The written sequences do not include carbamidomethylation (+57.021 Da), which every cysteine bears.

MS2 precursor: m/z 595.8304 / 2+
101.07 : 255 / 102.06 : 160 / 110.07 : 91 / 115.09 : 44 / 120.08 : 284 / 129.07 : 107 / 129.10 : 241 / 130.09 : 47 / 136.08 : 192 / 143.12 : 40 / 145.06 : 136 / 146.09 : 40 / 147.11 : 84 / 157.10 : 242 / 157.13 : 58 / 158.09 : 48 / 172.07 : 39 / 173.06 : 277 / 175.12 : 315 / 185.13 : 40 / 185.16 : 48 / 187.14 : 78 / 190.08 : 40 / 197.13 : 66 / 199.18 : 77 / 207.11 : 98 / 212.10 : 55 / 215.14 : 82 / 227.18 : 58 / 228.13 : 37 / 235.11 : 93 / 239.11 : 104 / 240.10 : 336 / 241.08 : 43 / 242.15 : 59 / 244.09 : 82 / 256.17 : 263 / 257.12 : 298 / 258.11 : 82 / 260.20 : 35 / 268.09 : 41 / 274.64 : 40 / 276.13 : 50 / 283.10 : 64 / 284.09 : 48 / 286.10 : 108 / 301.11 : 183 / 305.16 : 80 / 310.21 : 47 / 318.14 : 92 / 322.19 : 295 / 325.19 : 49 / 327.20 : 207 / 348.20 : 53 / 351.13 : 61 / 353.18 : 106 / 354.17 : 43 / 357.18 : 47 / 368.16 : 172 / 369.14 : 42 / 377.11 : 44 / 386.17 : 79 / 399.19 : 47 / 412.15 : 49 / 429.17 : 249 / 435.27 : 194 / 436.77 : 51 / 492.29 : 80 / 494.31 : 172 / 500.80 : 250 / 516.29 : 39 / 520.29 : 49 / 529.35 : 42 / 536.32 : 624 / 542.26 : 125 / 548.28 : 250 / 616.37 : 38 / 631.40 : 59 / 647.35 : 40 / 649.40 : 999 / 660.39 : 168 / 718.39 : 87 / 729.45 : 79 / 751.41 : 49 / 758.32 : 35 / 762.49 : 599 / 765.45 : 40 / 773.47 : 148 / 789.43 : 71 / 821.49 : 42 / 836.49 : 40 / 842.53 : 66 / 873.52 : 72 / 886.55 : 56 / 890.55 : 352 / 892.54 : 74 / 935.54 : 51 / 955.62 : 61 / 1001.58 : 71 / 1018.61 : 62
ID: [+43.0058]-EQQILTLFR
Conf.: confident
Other candidates: none close
Elemental formula: C53H87N15O16; Precursor error: +0.6 ppm; Matched intensity: 54%; Bonds covered: 8 of 8; Source protein: Endoribonuclease LACTB2 (LACTB2, Q53H82); Residues: 221-229; Species: Homo sapiens; Residues the ladder does not order: none
Assignments: imm. Q (101.07), imm. E (102.06), imm. F (120.08), a1 (145.06), y1-NH3 (158.09), b1 (173.06), y1 (175.12), int. LT-CO (187.14), int. LT-H2O (197.13), int. IL-CO (199.18), int. LT (215.14), int. IL (227.18), int. QI (242.15), int. QQ (257.12), b2-H2O (283.10), b2-NH3 (284.09), b2 (301.11), y2-NH3 (305.16), y2 (322.19), b3-NH3 (412.15), b3 (429.17), y3 (435.27), y7-H2O^2 (436.77), y8-H2O^2 (500.80), y4 (536.32), b4 (542.26), y5-H2O (631.40), y5 (649.40), y6 (762.49), y7-NH3 (873.52), y7 (890.55), y8-NH3 (1001.58), y8 (1018.61)

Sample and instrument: Sample species: Homo sapiens. Experimental condition: material: cell line; strain: KURAMOCHI. The proteins were cleaved with trypsin. Fragmentation method: HCD.